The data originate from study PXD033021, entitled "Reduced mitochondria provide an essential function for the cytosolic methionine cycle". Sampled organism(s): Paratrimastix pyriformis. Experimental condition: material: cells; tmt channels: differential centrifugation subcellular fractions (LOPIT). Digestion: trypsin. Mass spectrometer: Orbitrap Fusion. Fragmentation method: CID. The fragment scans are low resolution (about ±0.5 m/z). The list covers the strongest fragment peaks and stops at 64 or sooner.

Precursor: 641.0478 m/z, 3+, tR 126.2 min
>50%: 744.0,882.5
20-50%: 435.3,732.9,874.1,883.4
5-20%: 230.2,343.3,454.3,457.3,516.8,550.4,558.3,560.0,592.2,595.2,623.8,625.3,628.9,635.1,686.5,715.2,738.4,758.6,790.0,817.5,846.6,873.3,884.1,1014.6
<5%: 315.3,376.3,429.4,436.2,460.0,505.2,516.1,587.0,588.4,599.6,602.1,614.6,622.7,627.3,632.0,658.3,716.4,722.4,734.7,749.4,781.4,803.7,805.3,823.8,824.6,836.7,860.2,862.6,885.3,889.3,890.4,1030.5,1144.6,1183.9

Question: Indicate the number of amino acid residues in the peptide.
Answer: Number of residues: 12.

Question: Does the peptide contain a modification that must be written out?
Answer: Yes (a TMT 6/10/11-plex tag on the N-terminus and a TMT 6/10/11-plex tag on K8).

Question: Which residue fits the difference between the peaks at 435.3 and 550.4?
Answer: A gap of 115.1 fits aspartate (D), residue mass 115.0.

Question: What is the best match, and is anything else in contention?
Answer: {"[TMT6plex]-LNPALFEK[TMT6plex]DFLR": "99%"}

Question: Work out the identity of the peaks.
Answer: 315.3 (a1), 343.3 (b1), 429.4 (a2), 435.3 (y3), 436.2 (y3 iso1), 454.3 (y5(2+)), 457.3 (b2), 550.4 (y4), 625.3 (b4), 635.1 (p-H2O(3+)), 686.5 (b8(2+)), 732.9 (y10(2+)), 738.4 (b5), 744.0 (b9(2+)), 790.0 (y11(2+)), 817.5 (b10(2+)), 874.1 (b11(2+)), 1014.6 (b7)